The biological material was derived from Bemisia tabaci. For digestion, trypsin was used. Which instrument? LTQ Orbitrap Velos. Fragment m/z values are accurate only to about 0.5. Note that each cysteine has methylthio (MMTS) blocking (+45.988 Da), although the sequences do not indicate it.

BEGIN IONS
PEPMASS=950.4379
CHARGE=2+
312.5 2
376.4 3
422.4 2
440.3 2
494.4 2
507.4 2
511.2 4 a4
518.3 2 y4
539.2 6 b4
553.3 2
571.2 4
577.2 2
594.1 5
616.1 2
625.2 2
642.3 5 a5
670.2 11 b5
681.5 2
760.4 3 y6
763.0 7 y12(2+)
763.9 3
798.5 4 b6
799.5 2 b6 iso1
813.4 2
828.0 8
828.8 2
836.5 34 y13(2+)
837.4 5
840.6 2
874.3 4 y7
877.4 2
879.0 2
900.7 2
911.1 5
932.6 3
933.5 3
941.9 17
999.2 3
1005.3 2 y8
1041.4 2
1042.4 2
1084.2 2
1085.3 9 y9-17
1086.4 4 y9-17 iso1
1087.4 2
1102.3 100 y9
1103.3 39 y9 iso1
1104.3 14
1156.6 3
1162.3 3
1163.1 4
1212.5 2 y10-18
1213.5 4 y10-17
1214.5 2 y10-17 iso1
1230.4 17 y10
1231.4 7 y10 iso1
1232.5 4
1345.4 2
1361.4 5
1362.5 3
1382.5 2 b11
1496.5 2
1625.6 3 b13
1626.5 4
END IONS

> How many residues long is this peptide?
Peptide length = 15 residues.

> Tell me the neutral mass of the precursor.
It is 1898.861 Da, since (m/z − 1.00728) × 2 gives that value.

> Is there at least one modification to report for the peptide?
Negative.

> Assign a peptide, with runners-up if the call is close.
1) VEFYMKPMNNQNEQK	99%

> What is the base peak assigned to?
m/z 1102.3 = y9; the last 9 residues (PMNNQNEQK), charge 1+.

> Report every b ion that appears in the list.
b4, b5, b6, b11 and b13.

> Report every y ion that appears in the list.
y4, y6, y7, y8, y9, y10, y12 and y13.

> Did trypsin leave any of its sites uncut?
Count: 0.